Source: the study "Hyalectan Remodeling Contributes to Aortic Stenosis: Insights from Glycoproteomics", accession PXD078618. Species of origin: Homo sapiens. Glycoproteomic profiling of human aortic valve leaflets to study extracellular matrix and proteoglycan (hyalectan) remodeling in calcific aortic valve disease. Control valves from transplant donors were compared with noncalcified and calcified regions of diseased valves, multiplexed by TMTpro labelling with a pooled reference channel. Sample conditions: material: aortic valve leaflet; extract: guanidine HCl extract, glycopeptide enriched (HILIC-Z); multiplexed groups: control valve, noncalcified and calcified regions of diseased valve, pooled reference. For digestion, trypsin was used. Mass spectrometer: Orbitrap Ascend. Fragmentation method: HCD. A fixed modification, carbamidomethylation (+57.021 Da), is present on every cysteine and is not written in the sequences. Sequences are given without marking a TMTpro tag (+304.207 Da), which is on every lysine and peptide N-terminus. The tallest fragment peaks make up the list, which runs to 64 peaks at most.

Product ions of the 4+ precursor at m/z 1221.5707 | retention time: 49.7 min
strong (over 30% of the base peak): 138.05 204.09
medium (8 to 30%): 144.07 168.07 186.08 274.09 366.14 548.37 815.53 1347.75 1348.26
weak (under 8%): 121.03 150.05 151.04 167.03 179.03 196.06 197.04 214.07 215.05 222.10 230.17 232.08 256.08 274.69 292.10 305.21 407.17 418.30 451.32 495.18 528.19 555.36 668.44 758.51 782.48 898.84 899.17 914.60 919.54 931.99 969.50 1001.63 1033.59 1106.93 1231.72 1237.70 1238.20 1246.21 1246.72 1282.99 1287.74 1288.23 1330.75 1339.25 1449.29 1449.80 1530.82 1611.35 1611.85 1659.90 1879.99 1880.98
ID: LHINHNNLTESVGPLPK carrying about 2392 Da of N-glycan of unsettled composition, probability 90%
Observed mass: 4882.254 Da
Annotated peaks: 138.05: ox HexNAc fragment; 144.07: ox HexNAc fragment; 168.07: ox HexNAc-2H2O; 186.08: ox HexNAc-H2O; 204.09: ox HexNAc; 274.09: ox NeuAc-H2O; 274.69: y2^2; 292.10: ox NeuAc; 305.21: tag ion; 366.14: ox HexHexNAc; 418.30: b1; 451.32: y1; 528.19: ox Hex2HexNAc; 548.37: y2; 555.36: b2; 668.44: b3; 758.51: y4; 782.48: b4; 815.53: y5; 898.84: Y1^3; 899.17: Y1^3 M+1; 914.60: y6; 919.54: b5; 1001.63: y7; 1033.59: b6; 1231.72: y9; 1246.21: Y0^2; 1246.72: Y0^2 M+1; 1347.75: Y1^2; 1348.26: Y1^2 M+1; 1449.29: Y2^2; 1449.80: Y2^2 M+1; 1611.35: Y4^2; 1611.85: Y4^2 M+1